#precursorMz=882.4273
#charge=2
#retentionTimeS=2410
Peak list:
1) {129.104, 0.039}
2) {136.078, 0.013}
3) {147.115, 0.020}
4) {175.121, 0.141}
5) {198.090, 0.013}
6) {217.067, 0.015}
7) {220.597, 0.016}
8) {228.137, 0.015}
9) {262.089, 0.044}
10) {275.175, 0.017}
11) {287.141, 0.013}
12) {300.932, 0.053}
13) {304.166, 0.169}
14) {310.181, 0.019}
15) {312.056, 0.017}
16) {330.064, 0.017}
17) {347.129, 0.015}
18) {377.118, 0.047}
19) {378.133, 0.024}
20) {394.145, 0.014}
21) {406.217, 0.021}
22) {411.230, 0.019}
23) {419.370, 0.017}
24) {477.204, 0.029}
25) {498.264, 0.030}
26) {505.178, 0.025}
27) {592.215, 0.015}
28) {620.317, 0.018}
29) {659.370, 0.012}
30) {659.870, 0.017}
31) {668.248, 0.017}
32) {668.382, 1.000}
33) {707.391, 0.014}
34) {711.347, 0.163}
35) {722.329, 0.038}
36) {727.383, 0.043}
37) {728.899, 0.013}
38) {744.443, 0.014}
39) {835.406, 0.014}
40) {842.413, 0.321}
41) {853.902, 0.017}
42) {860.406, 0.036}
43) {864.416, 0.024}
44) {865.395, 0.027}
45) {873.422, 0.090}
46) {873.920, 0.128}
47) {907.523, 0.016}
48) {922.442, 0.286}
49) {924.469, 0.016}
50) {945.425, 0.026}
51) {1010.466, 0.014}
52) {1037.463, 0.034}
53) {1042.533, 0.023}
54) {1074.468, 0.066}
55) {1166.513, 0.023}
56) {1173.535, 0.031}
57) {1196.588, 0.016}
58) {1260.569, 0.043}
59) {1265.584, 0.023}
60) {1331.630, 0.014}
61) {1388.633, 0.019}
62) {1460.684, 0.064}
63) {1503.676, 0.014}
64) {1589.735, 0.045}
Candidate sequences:
* LNDRVEDSIGTMEER | 99%
Mods: none | Intensity explained: 45% | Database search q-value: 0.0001 | From protein: DUF1269 domain-containing protein (BTBSAS_230019, A0A1D2KAT2) | Protein positions: 175-189 | Protein's organism: Brochothrix thermosphacta | Measured neutral mass: 1762.840 Da | Residues the ladder does not order: L1-N2, G10-M12
Matched peaks:
175.121  y1
228.137  b2
287.141  y2-NH3
304.166  y2
711.347  y12++
722.329  b13-NH3++
727.383  b6
835.406  y7
842.413  b7
873.422  parent-H2O++
873.920  parent-NH3++
922.442  y8
1037.463  y9
1042.533  b9
1166.513  y10
1265.584  y11
1331.630  b12
1460.684  b13
1589.735  b14

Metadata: The sample: material: bacterial cells; medium: meat simulation medium; time: exponential growth phase. Digestion enzyme: trypsin. Acquisition details: instrument Q Exactive HF-X, fragmentation HCD.